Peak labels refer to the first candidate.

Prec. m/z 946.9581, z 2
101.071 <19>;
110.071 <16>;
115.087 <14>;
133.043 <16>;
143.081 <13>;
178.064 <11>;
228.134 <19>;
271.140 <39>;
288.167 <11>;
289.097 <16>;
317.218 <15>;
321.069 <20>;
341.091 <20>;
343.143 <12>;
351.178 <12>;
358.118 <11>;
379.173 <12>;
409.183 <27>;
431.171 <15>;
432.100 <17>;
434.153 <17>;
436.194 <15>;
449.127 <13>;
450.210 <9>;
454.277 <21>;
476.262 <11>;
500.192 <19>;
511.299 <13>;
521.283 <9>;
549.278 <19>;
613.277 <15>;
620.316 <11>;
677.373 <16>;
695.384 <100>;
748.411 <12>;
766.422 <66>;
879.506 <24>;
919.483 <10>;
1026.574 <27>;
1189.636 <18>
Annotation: y3 at 317.218 | y4 at 454.277 | y5 at 511.299 | y7 at 695.384 | y8 at 766.422 | y9 at 879.506 | y10 at 1026.574 | y11 at 1189.636 | b1 at 143.081 | b2 at 271.140 | b3 at 431.171 | y7-H2O at 677.373 | y8-H2O at 748.411 | a1 at 115.087 | QC(+57.02) internal at 289.097 | C(+57.02)C(+57.02) internal at 321.069 | PSGH internal at 379.173 | C(+57.02)C(+57.02)L internal at 434.153 | PSGHG internal at 436.194 | QC(+57.02)C(+57.02) internal at 449.127 | PSGHGL internal at 549.278 | Imm-Q at 101.071 | Imm-H at 110.071 | Imm-C(cam) at 133.043
Top candidate: (+43.01)-VQC(+57.02)C(+57.02)LYFIAPSGHGLK
Reliability: very likely
Modified residues: carbamylation on the N-terminus, carbamidomethylation on C3 and carbamidomethylation on C4
Molecular formula: C84H129N23O23S2
Matched intensity: 71%
Bonds covered: 11 of 15
Organism: Homo sapiens
Precursor neutral mass: 1891.902 Da
Order not shown by the fragments: C4-L5, P10-S11, G14-K16

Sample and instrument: Sample source (organism): Homo sapiens. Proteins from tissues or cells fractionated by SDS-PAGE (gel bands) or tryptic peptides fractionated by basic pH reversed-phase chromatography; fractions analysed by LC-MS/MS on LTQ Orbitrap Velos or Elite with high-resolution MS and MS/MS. Experimental condition: clinical group: histologically normal; time: adult; material: CD4+ T cells; extract: basic reversed-phase peptide fractionation; method: basic reversed-phase fractionation, LTQ Orbitrap Velos; fraction: 01. Protease for the digest: trypsin. Precursors were fragmented using HCD.